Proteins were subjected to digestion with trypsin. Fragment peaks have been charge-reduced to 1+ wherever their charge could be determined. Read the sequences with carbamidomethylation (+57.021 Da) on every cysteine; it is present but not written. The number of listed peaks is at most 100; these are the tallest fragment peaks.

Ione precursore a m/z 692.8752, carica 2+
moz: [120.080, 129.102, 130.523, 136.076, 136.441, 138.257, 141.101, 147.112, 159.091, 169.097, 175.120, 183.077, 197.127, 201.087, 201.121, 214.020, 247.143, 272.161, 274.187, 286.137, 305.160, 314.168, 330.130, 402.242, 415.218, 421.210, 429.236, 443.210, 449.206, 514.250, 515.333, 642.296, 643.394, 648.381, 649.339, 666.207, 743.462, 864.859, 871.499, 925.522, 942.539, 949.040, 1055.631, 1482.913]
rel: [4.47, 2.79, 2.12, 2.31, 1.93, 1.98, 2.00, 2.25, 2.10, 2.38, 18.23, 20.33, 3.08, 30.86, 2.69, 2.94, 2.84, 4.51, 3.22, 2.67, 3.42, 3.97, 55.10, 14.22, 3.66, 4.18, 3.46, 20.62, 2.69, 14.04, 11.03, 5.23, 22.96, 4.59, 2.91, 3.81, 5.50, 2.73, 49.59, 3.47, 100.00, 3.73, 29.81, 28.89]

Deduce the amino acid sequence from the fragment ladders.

The precursor ion at m/z 692.8752 carries charge 2+, so its neutral mass is 1383.736 Da.

Reading from the C-terminal end, the y series starts at water plus a proton (19.018):
y1 175.120: +156.102 = R
y2 274.187: +99.067 = V
y3 402.242: +128.055 = Q
y4 515.333: +113.091 = L/I
y5 643.394: +128.061 = Q
y7 871.499: +228.105 = a gap, perhaps D + L/I, or E + V, or M + P, or N + N
y8 942.539: +71.040 = A
y9 1055.631: +113.092 = L/I
Remaining mass between the last y ion and MH+: 329.11 = an unassigned stretch

Stepping through the b ions from the N-terminus, beginning from a proton (1.007):
b2 201.087: +200.080 = a gap, perhaps A + E
b3 330.130: +129.043 = E
b4 443.210: +113.080 = L/I
b5 514.250: +71.040 = A

These steps get as far as {200.080}ELA{228.105}QLQVR, leaving the gaps open. L = Leu or Ile.

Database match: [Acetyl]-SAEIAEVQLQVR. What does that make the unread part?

200.080 = [Acetyl]-SA (calculated 200.080)
228.105 = EV (calculated 228.111)
The peptide's calculated mass is 1383.736 Da.

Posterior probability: 99%
Annotation: 175.120 -> y1 | 274.187 -> y2 | 402.242 -> y3 | 515.333 -> y4 | 643.394 -> y5 | 871.499 -> y7 | 942.539 -> y8 | 1055.631 -> y9 | 201.087 -> b2 | 330.130 -> b3 | 443.210 -> b4 | 514.250 -> b5 | 925.522 -> y8-NH3 | 183.077 -> b2-H2O | 415.218 -> a4